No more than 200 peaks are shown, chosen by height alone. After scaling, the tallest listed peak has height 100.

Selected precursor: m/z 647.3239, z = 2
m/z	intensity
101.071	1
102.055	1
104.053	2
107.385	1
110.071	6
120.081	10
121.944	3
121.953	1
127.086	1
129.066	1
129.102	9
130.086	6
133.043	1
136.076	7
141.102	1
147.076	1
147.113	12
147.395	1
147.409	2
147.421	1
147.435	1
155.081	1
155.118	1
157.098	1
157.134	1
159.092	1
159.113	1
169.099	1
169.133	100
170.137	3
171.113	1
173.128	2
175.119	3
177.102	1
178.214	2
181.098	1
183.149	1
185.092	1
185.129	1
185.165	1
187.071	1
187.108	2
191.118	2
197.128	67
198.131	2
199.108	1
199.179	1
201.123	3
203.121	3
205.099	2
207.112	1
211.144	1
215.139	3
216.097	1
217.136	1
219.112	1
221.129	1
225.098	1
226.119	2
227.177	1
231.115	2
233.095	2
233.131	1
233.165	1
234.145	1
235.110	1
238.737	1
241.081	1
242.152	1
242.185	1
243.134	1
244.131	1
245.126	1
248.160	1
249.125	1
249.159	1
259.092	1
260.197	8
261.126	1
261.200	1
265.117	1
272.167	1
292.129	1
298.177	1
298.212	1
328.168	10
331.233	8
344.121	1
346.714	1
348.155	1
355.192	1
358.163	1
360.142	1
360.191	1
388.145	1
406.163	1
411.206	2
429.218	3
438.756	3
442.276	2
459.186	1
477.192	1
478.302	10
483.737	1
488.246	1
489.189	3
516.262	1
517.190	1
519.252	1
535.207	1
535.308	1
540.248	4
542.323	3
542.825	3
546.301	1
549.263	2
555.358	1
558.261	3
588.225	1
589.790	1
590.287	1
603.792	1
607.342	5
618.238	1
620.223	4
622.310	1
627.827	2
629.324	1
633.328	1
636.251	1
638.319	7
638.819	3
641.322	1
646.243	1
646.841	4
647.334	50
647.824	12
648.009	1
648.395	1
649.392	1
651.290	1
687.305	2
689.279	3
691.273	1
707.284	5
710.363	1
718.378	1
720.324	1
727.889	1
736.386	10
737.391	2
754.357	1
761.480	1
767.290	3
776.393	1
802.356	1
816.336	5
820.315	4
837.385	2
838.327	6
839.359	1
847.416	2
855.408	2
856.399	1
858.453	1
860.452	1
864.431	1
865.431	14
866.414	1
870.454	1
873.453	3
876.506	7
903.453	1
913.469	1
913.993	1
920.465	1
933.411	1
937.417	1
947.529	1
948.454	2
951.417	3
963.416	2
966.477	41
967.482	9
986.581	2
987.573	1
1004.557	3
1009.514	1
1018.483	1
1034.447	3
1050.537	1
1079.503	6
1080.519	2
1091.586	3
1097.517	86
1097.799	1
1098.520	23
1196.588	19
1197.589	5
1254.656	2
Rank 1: PVMTEEEFALK, 99%
Elemental formula: C58H92N12O19S | Precursor mass error: +0.8 ppm | Matched intensity: 69% | Cleavages seen: 10 of 10 | Order taken from the database: none
Assigned peaks: imm(E) = 102.055, imm(M) = 104.053, imm(F) = 120.081, y1-H2O = 129.102, y1-NH3 = 130.086, y1 = 147.113, internal-AL-CO = 157.134, a2 = 169.133, a2 13C = 170.137, internal-AL = 185.129, internal-FA-CO = 191.118, b2 = 197.128, b2 13C = 198.131, internal-VM-CO = 203.121, internal-MT-CO = 205.099, internal-FA = 219.112, internal-VM = 231.115, internal-MT = 233.095, internal-EE-H2O = 241.081, y2-H2O = 242.185, internal-EE = 259.092, y2 = 260.197, y2 13C = 261.200, b3 = 328.168, y3 = 331.233, internal-EFA = 348.155, internal-TEE = 360.142, internal-EEF-H2O = 388.145, internal-EEF = 406.163, b4-H2O = 411.206, b4 = 429.218, internal-EEFA = 477.192, y4 = 478.302, y8++ = 483.737, internal-TEEE = 489.189, internal-EEEF = 535.207, b5-H2O = 540.248, y9++ = 549.263, b5 = 558.261, y10-H2O++ = 589.790, y10-H2O++ 13C = 590.287, y5 = 607.342, prec-H2O++ = 638.319, prec-H2O++ 13C = 638.819, b6 = 687.305, y6-H2O = 718.378, y6 = 736.386, y6 13C = 737.391, b7 = 816.336, y7-H2O = 847.416, y7 = 865.431, b8 = 963.416, y8 = 966.477, y8 13C = 967.482, b9 = 1034.447, y9-H2O = 1079.503, y9-H2O 13C = 1080.519, y9 = 1097.517, y9 13C = 1098.520, y10 = 1196.588, y10 13C = 1197.589

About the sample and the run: Experimental condition: run type: standard; material: synthetic tryptic peptide pool. Setup: Orbitrap Fusion ETD, HCD. Source: synthetic peptides.